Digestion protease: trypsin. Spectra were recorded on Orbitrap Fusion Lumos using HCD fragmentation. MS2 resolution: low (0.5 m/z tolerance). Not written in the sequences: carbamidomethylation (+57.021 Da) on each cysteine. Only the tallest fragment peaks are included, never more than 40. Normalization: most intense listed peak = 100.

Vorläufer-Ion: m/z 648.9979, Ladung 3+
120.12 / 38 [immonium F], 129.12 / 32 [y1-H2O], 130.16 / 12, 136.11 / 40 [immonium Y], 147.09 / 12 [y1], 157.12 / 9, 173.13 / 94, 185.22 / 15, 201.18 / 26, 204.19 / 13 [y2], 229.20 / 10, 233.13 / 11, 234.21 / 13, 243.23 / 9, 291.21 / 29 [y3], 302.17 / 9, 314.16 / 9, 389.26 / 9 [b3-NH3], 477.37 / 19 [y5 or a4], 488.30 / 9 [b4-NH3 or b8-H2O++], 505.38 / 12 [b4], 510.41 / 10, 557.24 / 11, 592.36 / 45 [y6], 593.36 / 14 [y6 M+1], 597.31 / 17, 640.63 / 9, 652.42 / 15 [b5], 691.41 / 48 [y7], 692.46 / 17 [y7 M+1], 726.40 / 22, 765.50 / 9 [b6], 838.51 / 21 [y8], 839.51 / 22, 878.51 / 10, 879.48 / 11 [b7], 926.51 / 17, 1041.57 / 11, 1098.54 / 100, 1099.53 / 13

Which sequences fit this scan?
YNKVFINNNFVDSVSGK 99%

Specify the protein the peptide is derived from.
aldehyde dehydrogenase (NAD(+)) (A0A913Y8K8), residues 43 to 59.

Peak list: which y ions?
y1, y2, y3, y6, y7 and y8.